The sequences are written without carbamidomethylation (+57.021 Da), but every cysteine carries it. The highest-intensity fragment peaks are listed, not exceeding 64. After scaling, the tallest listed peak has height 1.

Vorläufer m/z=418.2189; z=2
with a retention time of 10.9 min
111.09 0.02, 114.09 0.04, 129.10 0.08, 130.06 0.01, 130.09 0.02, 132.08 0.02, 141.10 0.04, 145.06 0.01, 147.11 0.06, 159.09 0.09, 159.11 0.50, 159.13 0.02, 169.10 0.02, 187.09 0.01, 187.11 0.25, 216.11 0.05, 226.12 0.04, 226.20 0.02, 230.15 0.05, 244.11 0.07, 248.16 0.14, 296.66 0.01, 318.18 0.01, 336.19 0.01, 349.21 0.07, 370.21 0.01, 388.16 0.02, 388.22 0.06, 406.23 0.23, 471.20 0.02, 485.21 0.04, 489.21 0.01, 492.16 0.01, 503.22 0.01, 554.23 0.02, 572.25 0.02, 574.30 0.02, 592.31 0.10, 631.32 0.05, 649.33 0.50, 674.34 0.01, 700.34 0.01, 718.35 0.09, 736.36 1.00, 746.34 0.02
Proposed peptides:
1. VSGWGTTK, 99%
Modified residues: none
Elemental formula: C37H58N10O12
Theoretical neutral mass: 834.4236 Da
Bonds covered: 7 of 7
Protein match: Kallikrein-5 (KLK5, Q9Y337)
Protein positions: 187-194
Peak assignments:
  147.11 y1+
  248.16 y2+
  349.21 y3+
  406.23 y4+
  592.31 y5+
  296.66 y5++
  649.33 y6+
  736.36 y7+
  187.11 b2+
  129.10 y1-H2O+
  130.09 y1-NH3+
  230.15 y2-H2O+
  388.22 y4-H2O+
  574.30 y5-H2O+
  631.32 y6-H2O+
  718.35 y7-H2O+
  169.10 b2-H2O+
  226.12 b3-H2O+
  159.11 a2+
  145.06 int. SG
  216.11 int. GW-CO
  244.11 int. GW
  388.16 int. SGWG
  159.09 immonium W

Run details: Source species: Homo sapiens. Ions fragmented via HCD.